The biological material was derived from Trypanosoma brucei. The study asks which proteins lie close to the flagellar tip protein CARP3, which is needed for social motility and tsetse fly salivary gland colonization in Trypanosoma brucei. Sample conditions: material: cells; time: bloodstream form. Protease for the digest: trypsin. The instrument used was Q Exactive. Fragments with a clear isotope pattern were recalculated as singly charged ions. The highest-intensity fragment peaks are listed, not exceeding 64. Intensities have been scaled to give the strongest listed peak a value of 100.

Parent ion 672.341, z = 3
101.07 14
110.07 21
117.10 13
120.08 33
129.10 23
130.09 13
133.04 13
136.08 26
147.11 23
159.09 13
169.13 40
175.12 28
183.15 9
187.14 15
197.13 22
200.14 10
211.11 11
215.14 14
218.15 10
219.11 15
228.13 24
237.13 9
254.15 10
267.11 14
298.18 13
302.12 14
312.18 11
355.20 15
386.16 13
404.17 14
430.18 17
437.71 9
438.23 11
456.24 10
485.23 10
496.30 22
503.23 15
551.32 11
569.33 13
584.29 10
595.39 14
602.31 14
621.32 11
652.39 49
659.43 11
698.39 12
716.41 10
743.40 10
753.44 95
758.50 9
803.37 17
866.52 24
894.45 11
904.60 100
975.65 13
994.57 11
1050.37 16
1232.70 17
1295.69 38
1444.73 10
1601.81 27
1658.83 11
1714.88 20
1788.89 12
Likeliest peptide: VQETLEDAHQAFLSDLAK
Est. probability: 90%
Mods: none
Elemental formula: C88H139N23O31
Cleavages seen: 5 of 17
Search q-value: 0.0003
Source protein: Uncharacterized protein (Tb03.26J7.710, Q580K2)
Order not shown by the fragments: V1-Q2, T4-L5, E6-L16
Matched peaks: 147.11 y1, 218.15 y2, 1444.73 y13, 1658.83 y15, 894.45 y16 2+, 228.13 b2, 129.10 y1-H2O, 130.09 y1-NH3, 211.11 b2-NH3, 503.23 b9-H2O 2+, 200.14 a2, 101.07 imm(Q), 110.07 imm(H), 120.08 imm(F)